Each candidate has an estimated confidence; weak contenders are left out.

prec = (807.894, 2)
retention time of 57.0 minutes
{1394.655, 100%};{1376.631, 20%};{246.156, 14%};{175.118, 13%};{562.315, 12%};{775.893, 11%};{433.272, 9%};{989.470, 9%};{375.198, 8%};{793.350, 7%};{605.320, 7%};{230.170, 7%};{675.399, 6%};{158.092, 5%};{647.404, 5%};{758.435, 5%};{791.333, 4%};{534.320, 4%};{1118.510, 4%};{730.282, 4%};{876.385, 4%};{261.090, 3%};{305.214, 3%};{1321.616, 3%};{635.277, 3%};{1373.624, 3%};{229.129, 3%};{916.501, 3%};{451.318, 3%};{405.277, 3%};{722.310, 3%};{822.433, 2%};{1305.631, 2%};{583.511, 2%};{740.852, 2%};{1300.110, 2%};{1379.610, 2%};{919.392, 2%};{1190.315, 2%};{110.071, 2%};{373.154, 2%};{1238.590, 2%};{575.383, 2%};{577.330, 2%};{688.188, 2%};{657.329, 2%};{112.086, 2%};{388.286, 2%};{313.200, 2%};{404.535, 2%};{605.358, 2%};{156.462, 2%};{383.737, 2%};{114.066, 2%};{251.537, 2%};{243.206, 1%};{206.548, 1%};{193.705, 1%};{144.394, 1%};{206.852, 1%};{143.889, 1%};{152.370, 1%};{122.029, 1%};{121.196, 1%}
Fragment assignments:
175.118	y1 +R
246.156	y2 +A
375.198	y3 +E
635.277	y5 +ME
722.310	y6 +S
793.350	y7 +A
433.272	b1 +(tmtpro)-Q
562.315	b2 +E
675.399	b3 +L
822.433	b4 +M(ox)
158.092	y1-NH3
229.129	y2-NH3
876.385	y8-CH4SO
989.470	y9-CH4SO
1118.510	y10-CH4SO
758.435	b4-CH4SO
916.501	b6-CH4SO
1305.631	b9-CH4SO
405.277	a1
534.320	a2
647.404	a3
775.893	precursor-CH4SO 2+
112.086	R-NH3 immonium
305.214	whole tag
Peptide: (tmtpro)-QELM(ox)ASMEEAR
Confidence: confident, 99%
Modifications: a TMTpro tag on the N-terminus and oxidation on M4 | Formula: C59[13C]7H112N16[15N]2O24S2 | Theoretical neutral mass: 1613.7714 Da | Explained intensity: 40% | Bond coverage: 9 of 10 | Protein: Plectin (Plec, Q9QXS1) | Location: 2691-2701 | Organism: Mus musculus | Observed mass: 1613.773 Da

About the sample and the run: Species sampled: Mus musculus. Sample details: material: chondrocytes; extract: total protein (unenriched); fraction: 01. The enzyme used for digestion was trypsin. For these measurements the instrument was Orbitrap Fusion Lumos.